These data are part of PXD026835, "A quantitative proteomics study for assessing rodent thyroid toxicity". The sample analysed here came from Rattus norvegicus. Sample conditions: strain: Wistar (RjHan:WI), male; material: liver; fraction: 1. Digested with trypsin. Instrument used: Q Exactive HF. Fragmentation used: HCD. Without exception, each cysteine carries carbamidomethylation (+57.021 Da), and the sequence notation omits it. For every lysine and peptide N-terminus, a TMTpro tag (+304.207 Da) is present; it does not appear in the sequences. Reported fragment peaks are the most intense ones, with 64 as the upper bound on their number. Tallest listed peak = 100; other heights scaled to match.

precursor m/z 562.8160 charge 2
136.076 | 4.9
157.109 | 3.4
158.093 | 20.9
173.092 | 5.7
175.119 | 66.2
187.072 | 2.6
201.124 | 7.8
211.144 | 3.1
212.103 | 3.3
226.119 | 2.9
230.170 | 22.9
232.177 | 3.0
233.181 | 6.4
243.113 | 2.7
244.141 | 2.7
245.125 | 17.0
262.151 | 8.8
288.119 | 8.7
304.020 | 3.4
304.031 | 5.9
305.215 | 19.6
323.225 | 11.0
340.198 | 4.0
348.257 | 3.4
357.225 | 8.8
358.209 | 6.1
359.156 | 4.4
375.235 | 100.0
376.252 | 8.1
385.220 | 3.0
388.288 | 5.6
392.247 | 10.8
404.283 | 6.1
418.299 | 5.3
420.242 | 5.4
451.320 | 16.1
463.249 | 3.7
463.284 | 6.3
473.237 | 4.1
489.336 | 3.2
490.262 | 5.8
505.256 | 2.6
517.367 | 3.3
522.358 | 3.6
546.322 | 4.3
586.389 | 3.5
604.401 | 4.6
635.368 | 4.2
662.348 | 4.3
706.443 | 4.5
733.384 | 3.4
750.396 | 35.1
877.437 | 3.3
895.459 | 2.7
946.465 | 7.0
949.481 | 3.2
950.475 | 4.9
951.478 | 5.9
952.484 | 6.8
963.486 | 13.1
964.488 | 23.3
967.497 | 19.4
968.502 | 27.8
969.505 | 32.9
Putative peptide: SATADLSR (confident)
Modifications: only the fixed ones; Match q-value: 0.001; Source protein: Microtubule-associated protein 4 (Map4, Q5M7W5); Residues: 827-834; Organism: Rattus norvegicus; Observed mass: 1123.617 Da
Peak assignments: y1-H2O = 157.109 | y1-NH3 = 158.093 | internal-AT = 173.092 | y1 = 175.119 | internal-AD = 187.072 | internal-LS = 201.124 | y2-H2O = 244.141 | y2-NH3 = 245.125 | y2 = 262.151 | internal-TAD = 288.119 | whole tag = 305.215 | y3-H2O = 357.225 | y3-NH3 = 358.209 | internal-ATAD = 359.156 | y3 = 375.235 | b1 = 392.247 | b2 = 463.284 | y4-NH3 = 473.237 | y4 = 490.262 | b3-H2O = 546.322 | b4 = 635.368 | y6 = 662.348 | y7 = 733.384 | b5 = 750.396